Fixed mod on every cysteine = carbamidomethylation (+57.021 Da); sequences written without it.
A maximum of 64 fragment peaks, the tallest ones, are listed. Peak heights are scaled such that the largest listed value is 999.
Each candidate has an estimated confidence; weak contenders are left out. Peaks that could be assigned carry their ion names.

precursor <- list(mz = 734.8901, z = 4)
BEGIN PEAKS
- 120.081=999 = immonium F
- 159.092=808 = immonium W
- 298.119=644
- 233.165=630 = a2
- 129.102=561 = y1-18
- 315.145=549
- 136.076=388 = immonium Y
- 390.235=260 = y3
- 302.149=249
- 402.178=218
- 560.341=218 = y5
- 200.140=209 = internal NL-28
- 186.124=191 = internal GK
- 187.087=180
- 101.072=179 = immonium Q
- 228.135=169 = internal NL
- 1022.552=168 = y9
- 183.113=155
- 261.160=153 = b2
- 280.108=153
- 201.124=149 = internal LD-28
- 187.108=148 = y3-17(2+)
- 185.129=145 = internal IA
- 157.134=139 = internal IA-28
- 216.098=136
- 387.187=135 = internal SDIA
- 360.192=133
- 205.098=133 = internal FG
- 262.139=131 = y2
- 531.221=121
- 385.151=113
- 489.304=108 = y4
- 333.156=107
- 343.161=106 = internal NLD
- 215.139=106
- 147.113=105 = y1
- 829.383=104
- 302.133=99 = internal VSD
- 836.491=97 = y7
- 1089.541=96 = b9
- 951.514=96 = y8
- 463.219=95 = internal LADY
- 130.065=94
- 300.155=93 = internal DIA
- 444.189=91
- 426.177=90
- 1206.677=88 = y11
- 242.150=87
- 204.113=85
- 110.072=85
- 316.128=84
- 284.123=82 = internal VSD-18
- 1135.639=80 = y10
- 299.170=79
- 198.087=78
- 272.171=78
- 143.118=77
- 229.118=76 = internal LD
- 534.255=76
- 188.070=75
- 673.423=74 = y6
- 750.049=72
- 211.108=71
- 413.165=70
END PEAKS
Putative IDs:
  LFGKWNLDDVQVSDIALADYIAVKDK (confidence 99%)
Calculated mass: 2935.5331 Da
Intensity explained: 63%
Bonds covered: 13 of 25
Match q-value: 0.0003
Observed mass: 2935.531 Da

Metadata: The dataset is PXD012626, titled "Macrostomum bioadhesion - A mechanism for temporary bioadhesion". Sample origin: Macrostomum lignano. The sample: strain: DV1. Digest: trypsin. Setup: Q Exactive, HCD.